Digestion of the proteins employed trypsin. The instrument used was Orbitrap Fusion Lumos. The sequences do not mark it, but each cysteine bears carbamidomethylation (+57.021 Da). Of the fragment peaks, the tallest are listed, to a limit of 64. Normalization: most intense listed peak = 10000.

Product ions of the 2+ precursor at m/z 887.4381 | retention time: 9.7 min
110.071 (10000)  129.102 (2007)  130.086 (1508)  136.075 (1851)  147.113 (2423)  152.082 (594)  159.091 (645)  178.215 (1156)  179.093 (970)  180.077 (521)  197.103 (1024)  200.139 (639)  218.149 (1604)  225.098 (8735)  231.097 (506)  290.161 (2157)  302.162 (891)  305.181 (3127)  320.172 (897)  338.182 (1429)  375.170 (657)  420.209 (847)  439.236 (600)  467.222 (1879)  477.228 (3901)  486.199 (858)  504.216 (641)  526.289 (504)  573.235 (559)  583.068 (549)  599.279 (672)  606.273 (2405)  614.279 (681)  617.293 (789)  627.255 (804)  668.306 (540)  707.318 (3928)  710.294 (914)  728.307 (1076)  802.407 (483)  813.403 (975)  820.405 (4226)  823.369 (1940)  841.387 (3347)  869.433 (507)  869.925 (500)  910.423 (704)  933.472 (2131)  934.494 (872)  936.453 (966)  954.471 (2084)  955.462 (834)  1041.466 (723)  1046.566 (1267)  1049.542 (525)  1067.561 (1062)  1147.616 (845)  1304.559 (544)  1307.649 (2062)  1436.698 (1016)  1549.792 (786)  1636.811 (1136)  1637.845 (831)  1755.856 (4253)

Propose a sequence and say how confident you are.
HSLECTLILTEGDSAK
Probability correct: 99%

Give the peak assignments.
  110.071 immonium H
  129.102 y1-H2O+
  130.086 y1-NH3+
  147.113 y1+
  197.103 a2+
  200.139 y2-H2O+
  218.149 y2+
  225.098 b2+
  231.097 TE internal
  305.181 y3+
  320.172 b3-H2O+
  338.182 b3+
  375.170 CTL internal
  420.209 y4+
  467.222 b4+
  477.228 y5+
  504.216 LECT internal
  606.273 y6+
  627.255 b5+
  707.318 y7+
  710.294 b6-H2O+
  728.307 b6+
  820.405 y8+
  823.369 b7-H2O+
  841.387 b7+
  936.453 b8-H2O+
  954.471 b8+
  1046.566 y10+
  1049.542 b9-H2O+
  1067.561 b9+
  1147.616 y11+
  1307.649 y12+
  1436.698 y13+
  1549.792 y14+
  1636.811 y15+